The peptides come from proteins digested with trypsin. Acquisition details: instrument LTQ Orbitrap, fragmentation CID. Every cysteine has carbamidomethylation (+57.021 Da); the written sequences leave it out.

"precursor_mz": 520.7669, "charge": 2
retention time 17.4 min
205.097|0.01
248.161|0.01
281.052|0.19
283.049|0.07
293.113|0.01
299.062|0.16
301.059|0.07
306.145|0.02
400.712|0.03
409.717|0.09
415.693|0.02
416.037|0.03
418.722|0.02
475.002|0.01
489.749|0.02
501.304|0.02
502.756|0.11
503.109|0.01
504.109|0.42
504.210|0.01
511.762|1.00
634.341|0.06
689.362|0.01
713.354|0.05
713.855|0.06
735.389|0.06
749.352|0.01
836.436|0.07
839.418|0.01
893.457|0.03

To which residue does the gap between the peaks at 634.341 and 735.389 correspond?
The gap is 101.048, which matches threonine (T), residue mass 101.048.

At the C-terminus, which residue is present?
It is lysine (K).

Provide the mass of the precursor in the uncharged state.
1039.519 Da, found by subtracting 1.00728 from the m/z and multiplying the difference by 2.

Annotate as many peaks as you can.
248.161: y2, 634.341: y6, 735.389: y7, 836.436: y8, 418.722: y8(2+), 893.457: y9, 205.097: b2, 306.145: b3, 501.304: y5-H2O, 409.717: y8-H2O(2+), 504.210: b5-H2O, 511.762: precursor-H2O(2+)

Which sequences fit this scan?
FGTTDGTITK, almost certain, 99%

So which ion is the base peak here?
The ion precursor-H2O(2+) gives the peak at m/z 511.762; it corresponds to the whole peptide after loss of water.

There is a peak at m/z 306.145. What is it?
Assignment for m/z 306.145: b3, i.e. the first 3 residues (FGT), charge 1+.

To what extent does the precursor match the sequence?
+0.6 ppm, based on a calculated m/z of 520.7666.

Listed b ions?
b2 and b3.